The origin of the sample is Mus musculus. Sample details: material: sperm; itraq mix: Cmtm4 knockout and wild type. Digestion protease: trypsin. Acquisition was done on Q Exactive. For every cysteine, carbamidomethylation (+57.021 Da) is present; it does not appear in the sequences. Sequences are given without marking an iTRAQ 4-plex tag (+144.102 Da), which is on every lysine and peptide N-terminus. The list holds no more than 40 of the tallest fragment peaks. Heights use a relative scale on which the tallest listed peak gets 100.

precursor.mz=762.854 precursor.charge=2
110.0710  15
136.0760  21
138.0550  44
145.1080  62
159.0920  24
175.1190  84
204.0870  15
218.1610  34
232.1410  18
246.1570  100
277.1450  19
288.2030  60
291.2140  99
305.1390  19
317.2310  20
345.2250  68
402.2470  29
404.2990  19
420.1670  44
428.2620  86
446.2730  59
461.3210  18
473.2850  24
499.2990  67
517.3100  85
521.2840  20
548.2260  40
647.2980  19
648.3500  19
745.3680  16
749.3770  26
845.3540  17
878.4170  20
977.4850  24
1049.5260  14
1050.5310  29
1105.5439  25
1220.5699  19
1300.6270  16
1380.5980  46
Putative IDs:
* CDQVESWMVAR, 0.99
Chemical formula: C61[13C]3H101N18[15N]O20S2
Theoretical neutral mass: 1523.6983 Da
Source protein: Spectrin alpha chain, erythrocytic 1 (Spta1, P08032)
Location: 1402-1412
Taxon: Mus musculus
Residues the ladder does not order: S6-M8
Marked peaks:
| m/z | ion |
|---|---|
| 145.11 | cleaved tag |
| 159.09 | immonium W |
| 175.12 | y1+ |
| 246.16 | y2+ |
| 277.15 | a1+ |
| 305.14 | b1+ |
| 345.23 | y3+ |
| 420.17 | b2+ |
| 548.23 | b3+ |
| 647.30 | b4+ |
| 749.38 | y6+ |
| 845.35 | b6-H2O+ |
| 878.42 | y7+ |
| 977.49 | y8+ |
| 1105.54 | y9+ |
| 1220.57 | y10+ |